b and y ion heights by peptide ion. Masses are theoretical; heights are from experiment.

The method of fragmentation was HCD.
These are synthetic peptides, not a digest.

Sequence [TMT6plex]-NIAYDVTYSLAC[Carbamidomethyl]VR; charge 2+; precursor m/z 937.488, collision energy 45
175.119 43 y(1)
274.187 9 y(2)
344.213 100 b(1)
457.297 36 b(2)
505.255 6 y(4)
528.334 31 b(3)
691.398 10 b(4)
705.371 6 y(6)
806.425 45 b(5)
868.435 5 y(7)
905.493 9 b(6)
969.482 4 y(8)
1006.541 9 b(7)
1068.551 17 y(9)
1183.578 6 y(10)

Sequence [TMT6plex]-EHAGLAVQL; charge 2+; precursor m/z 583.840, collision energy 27
260.160 26 y(2)
312.669 4 b(4)^2+
359.229 6 y(3)
369.211 25 b(5)^2+
404.729 100 b(6)^2+
430.266 2 y(4)
454.264 47 b(7)^2+
496.272 5 b(2)
518.293 62 b(8)^2+
567.309 4 b(3)
624.330 3 b(4)
737.414 8 b(5)
808.451 16 b(6)
907.520 23 b(7)

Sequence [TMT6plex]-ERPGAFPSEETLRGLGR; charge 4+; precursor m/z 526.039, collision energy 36
175.119 21 y(1)
232.140 4 y(2)
258.161 22 b(2)^2+
279.677 2 y(5)^2+
335.198 3 b(4)^2+
336.219 4 y(6)^2+
345.224 2 y(3)
359.213 3 b(1)
370.716 7 b(5)^2+
386.743 42 y(7)^2+
402.246 29 y(4)
405.554 18 y(11)^3+
444.250 24 b(6)^2+
451.264 37 y(8)^2+
454.577 1 y(12)^3+
492.777 4 b(7)^2+
515.786 15 y(9)^2+
529.614 2 y(15)^3+
536.293 21 b(8)^2+
559.302 26 y(10)^2+
567.304 8 b(13)^3+
581.648 4 y(16)^3+
586.311 8 b(14)^3+
600.814 56 b(9)^2+
607.828 100 y(11)^2+
612.367 3 b(3)
624.006 5 b(15)^3+
643.013 19 b(16)^3+
665.335 49 b(10)^2+
681.362 18 y(12)^2+
715.859 17 b(11)^2+
716.881 11 y(13)^2+
740.425 2 b(5)
745.392 8 y(14)^2+
772.401 4 b(12)^2+
793.918 25 y(15)^2+
887.494 4 b(6)
1200.621 1 b(9)

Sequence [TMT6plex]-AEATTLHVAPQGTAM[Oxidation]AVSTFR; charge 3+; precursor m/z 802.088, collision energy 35
175.119 8 y(1)
301.207 5 b(1)
322.187 3 y(2)
423.235 3 y(3)
430.250 5 b(2)
477.266 60 b(7)^2+
501.287 7 b(3)
510.267 5 y(4)
526.801 12 b(8)^2+
562.319 8 b(9)^2+
602.335 12 b(4)
609.336 5 y(5)
641.316 4 y(12)^2+
680.373 8 y(6)
703.382 65 b(5)
816.466 100 b(6)
827.408 1 y(7)
898.445 2 y(8)
953.525 14 b(7)
999.493 1 y(9)
1052.594 5 b(8)
1056.514 6 y(10)
1123.631 5 b(9)
1184.573 2 y(11)
1281.626 13 y(12)
1352.663 5 y(13)
1451.731 1 y(14)

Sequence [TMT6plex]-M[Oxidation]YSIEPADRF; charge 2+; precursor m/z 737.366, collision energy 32
322.187 67 y(2)
377.206 14 b(1)
437.214 3 y(3)
540.269 6 b(2)
605.304 100 y(5)
627.301 10 b(3)
654.826 11 b(9)^2+
734.347 9 y(6)
740.385 10 b(4)
847.431 14 y(7)
869.428 47 b(5)
934.463 26 y(8)
1037.517 3 b(7)
1097.526 46 y(9)
1152.544 15 b(8)

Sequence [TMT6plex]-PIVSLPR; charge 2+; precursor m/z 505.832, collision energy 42
175.119 61 y(1)
272.172 64 y(2)
327.223 3 b(1)
385.256 14 y(3)
440.307 64 b(2)
472.288 25 y(4)
539.375 58 b(3)
571.356 22 y(5)
626.407 100 b(4)
684.440 14 y(6)
739.492 17 b(5)

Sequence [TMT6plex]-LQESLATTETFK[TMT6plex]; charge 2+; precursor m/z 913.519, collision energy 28
343.254 100 b(1)
376.276 77 y(1)
471.313 59 b(2)
523.344 37 y(2)
600.355 67 b(3)
624.392 61 y(3)
687.387 43 b(4)
753.434 25 y(4)
800.472 60 b(5)
854.482 40 y(5)
871.509 59 b(6)
955.530 52 y(6)
972.556 26 b(7)
1026.567 48 y(7)
1073.604 8 b(8)
1139.651 17 y(8)
1202.647 19 b(9)
1226.683 32 y(9)
1303.694 10 b(10)
1355.726 15 y(10)
1450.763 7 b(11)
1483.784 18 y(11)

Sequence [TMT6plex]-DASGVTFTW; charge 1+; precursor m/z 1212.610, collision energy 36
205.097 3 y(1)
306.145 4 y(2)
345.197 42 b(1)
416.234 25 b(2)
503.266 34 b(3)
560.288 100 b(4)
659.356 59 b(5)
760.404 43 b(6)
907.472 13 b(7)
1008.520 4 b(8)

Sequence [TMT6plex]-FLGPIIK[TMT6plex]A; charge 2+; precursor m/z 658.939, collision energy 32
377.239 100 b(1)
414.281 17 y(6)^2+
447.313 34 y(2)
490.323 87 b(2)
547.344 60 b(3)
560.397 27 y(3)
614.415 73 b(7)^2+
644.397 4 b(4)
673.481 4 y(4)
757.481 22 b(5)
770.534 52 y(5)
827.555 97 y(6)
870.565 18 b(6)
940.639 64 y(7)

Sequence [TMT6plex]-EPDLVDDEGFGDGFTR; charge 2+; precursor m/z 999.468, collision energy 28
175.119 13 y(1)
359.213 100 b(1)
480.257 94 y(4)
571.292 61 b(3)
684.377 12 b(4)
783.445 12 b(5)
799.373 4 y(7)
820.365 13 y(15)^2+
856.395 20 y(8)
898.472 34 b(6)
985.437 47 y(9)
1013.499 35 b(7)
1100.464 40 y(10)
1142.542 15 b(8)
1215.491 12 y(11)
1314.560 7 y(12)
1427.644 34 y(13)
1518.680 34 b(12)
1639.724 30 y(15)

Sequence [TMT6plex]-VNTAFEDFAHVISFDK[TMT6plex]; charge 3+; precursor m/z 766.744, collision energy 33
329.239 6 b(1)
376.276 36 y(1)
443.282 2 b(2)
491.303 14 y(2)
537.811 19 y(7)^2+
544.329 2 b(3)
573.329 3 y(8)^2+
615.366 12 b(4)
638.371 23 y(3)
646.864 5 y(9)^2+
681.338 100 b(10)^2+
704.377 4 y(10)^2+
725.403 74 y(4)
730.872 57 b(11)^2+
762.435 13 b(5)
787.414 20 b(12)^2+
830.930 7 b(13)^2+
838.487 97 y(5)
891.477 7 b(6)
937.556 35 y(6)
961.978 3 b(15)^2+
985.497 2 y(15)^2+
1006.504 33 b(7)
1074.615 6 y(7)
1153.573 12 b(8)
1224.610 42 b(9)

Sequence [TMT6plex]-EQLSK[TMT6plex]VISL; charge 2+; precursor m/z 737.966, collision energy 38
219.134 4 y(2)
332.218 2 y(3)
359.213 33 b(1)
487.271 28 b(2)
522.826 59 b(5)^2+
558.863 22 y(8)^2+
572.361 100 b(6)^2+
600.355 18 b(3)
628.903 67 b(7)^2+
672.419 27 b(8)^2+
687.387 10 b(4)
788.544 7 y(5)
875.576 13 y(6)
1044.645 1 b(5)
1116.719 8 y(8)
1143.714 2 b(6)

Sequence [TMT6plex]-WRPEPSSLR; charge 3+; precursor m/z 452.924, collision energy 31
175.119 73 y(1)
280.164 18 y(5)^2+
286.679 27 b(2)^2+
399.727 73 b(4)^2+
416.250 9 b(1)
462.267 9 y(4)
491.769 9 b(6)^2+
535.285 64 b(7)^2+
559.320 100 y(5)
591.827 36 b(8)^2+
785.415 27 y(7)

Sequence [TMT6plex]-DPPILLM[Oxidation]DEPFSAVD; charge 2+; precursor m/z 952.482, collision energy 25
233.113 7 y(2)
345.197 23 b(1)
391.182 4 y(4)
652.387 34 b(4)
765.471 31 b(5)
878.555 36 b(6)
1025.590 21 b(7)
1026.408 2 y(9)
1140.617 7 b(8)
1252.577 1 y(11)
1269.660 100 b(9)
1513.781 6 b(11)
1559.766 4 y(14)
1600.813 1 b(12)
1671.850 2 b(13)